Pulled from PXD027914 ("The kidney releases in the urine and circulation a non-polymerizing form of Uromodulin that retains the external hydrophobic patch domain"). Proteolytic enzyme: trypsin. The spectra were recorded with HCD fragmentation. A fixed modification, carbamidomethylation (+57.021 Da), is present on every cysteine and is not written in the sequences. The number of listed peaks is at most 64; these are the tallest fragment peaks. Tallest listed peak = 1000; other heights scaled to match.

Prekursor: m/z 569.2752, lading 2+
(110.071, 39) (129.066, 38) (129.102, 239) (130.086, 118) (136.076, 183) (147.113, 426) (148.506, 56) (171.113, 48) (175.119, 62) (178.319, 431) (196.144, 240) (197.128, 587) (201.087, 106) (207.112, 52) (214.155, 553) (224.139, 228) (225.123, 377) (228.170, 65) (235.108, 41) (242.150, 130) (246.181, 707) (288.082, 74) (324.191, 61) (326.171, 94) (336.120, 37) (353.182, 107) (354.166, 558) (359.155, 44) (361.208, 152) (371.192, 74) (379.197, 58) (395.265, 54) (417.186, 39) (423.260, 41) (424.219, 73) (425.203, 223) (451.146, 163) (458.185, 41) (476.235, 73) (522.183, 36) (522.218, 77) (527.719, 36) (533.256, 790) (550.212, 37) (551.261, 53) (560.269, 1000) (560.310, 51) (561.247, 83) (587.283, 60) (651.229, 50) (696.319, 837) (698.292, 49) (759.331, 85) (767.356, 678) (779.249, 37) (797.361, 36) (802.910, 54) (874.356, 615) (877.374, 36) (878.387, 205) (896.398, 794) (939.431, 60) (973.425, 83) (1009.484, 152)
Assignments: y1-H2O = 129.102, y1-NH3 = 130.086, imm Y = 136.076, y1 = 147.113, internal EA = 201.087, internal AY-CO = 207.112, a2 = 214.155, b2-H2O = 224.139, b2-NH3 = 225.123, y2-H2O = 228.170, internal AY = 235.108, b2 = 242.150, y2 = 246.181, internal GDD = 288.082, internal YGD = 336.120, b3-H2O = 353.182, b3-NH3 = 354.166, y3 = 361.208, b3 = 371.192, b4-H2O = 424.219, b4-NH3 = 425.203, internal YGDD = 451.146, y4 = 476.235, y5 = 533.256, parent-H2O(2+) = 560.269, b5-H2O = 587.283, y6 = 696.319, b7-H2O = 759.331, y7 = 767.356, b8-H2O = 874.356, y8-H2O = 878.387, y8 = 896.398, b9-H2O = 973.425, y9 = 1009.484
Leading candidate: QLEAYGDDVK
Match confidence: confident
Modified residues: none
Molecular formula: C49H76N12O19
Calculated monoisotopic mass: 1136.5350 Da
Mass error: +0.8 ppm
Bond coverage: 9 of 9
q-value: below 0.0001
Measured neutral mass: 1136.536 Da